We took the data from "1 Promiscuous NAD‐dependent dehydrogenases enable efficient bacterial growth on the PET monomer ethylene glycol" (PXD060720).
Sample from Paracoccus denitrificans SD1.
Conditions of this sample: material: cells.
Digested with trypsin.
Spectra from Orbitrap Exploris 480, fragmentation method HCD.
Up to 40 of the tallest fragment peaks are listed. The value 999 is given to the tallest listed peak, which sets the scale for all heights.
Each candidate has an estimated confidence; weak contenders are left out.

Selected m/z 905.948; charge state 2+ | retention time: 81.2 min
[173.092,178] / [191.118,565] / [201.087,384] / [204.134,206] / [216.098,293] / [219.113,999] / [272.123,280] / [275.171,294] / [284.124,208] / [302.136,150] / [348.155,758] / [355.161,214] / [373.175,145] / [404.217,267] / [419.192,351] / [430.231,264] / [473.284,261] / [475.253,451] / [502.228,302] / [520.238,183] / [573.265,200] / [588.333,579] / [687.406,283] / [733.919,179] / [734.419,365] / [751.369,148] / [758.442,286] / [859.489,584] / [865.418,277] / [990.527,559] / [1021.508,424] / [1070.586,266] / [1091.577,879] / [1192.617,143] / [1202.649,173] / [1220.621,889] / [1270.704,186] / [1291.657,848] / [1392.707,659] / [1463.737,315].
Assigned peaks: 173.092 internal-AT | 191.118 a2+ | 201.087 internal-AE | 204.134 y2+ | 219.113 b2+ | 272.123 internal-AEA | 275.171 y3+ | 284.124 internal-EAT-H2O | 302.136 internal-EAT | 348.155 b3+ | 373.175 internal-AEAT | 404.217 y4+ | 419.192 b4+ | 475.253 y5+ | 502.228 b5-H2O+ | 520.238 b5+ | 573.265 b6-H2O+ | 588.333 y6+ | 687.406 y7+ | 758.442 y8+ | 859.489 y9+ | 990.527 y10+ | 1091.577 y11+ | 1220.621 y12+ | 1291.657 y13+ | 1392.707 y14+ | 1463.737 y15+
Proposed peptide: FAEATAETMTAVLAEAGK [99%]
PTMs: none
Intensity explained: 79%
Cleavages seen: 15 of 17
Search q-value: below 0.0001
From protein: 3-methylmercaptopropionyl-CoA dehydrogenase (Pden_0434, A1AZ54)
Location: 29-46
Measured neutral mass: 1809.881 Da
Residues whose order the peaks leave open: F1-A2, G17-K18